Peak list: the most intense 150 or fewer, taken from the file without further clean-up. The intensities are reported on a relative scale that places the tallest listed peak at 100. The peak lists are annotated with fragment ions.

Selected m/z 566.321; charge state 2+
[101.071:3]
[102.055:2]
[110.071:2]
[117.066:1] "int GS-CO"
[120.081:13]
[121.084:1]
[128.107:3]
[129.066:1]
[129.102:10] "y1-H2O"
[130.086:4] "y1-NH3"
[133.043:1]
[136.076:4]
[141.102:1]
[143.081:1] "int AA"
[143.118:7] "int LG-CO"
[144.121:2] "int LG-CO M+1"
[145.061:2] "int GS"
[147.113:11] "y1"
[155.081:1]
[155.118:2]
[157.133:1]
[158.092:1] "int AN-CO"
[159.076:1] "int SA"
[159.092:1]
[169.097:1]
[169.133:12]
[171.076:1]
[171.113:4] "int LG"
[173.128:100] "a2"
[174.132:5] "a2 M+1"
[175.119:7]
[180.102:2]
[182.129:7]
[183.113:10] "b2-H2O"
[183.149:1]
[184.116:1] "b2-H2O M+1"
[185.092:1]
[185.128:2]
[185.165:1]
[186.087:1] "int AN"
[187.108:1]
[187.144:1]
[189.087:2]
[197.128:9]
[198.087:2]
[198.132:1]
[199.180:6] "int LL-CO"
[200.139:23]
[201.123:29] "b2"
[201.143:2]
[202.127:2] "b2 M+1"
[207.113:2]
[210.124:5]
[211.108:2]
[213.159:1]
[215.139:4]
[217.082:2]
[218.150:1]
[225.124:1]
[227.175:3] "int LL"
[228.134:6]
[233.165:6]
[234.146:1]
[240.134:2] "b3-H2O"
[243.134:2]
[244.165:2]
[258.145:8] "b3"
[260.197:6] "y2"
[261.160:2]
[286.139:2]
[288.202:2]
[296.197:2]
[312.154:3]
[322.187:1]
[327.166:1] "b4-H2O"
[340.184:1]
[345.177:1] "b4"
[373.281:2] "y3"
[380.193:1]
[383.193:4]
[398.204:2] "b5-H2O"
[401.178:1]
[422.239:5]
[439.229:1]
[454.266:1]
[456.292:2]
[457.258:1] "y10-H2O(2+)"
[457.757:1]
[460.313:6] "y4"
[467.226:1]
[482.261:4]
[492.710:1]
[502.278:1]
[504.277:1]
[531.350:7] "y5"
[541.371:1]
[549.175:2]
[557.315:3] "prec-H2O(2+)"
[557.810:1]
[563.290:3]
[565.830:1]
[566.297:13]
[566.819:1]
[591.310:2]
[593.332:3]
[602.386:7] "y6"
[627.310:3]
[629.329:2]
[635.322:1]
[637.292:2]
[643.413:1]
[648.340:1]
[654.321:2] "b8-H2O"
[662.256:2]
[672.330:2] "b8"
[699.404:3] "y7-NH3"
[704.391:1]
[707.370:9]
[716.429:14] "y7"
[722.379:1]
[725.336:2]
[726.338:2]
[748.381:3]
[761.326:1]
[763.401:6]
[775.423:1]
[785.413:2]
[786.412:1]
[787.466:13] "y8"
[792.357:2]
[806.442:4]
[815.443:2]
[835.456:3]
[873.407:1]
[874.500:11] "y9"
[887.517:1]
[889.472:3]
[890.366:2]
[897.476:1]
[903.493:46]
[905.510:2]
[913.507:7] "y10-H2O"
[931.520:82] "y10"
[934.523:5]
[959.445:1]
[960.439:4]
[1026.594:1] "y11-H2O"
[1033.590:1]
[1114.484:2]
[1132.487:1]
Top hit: SLGSANAASLLK
Confidence: almost certain
Elemental formula: C48H86N14O17
Calculated monoisotopic mass: 1130.6295 Da
Explained intensity: 54%
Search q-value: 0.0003
Observed mass: 1130.627 Da
Order not fixed by the main ion series: S1-L2

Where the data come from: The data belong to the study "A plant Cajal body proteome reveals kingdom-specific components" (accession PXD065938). Species of origin: Nicotiana benthamiana. Sample conditions: material: leaf nuclear fractions and isolated Cajal bodies; extract: fluorescence-activated sorted nuclei and particles, crosslink reversed; method: label-free, Orbitrap Exploris 480, top20 HCD; pooled peak list. Proteolysis was carried out with trypsin. The peak lists were processed by MaxQuant, which moves fragments of known charge to their 1+ m/z.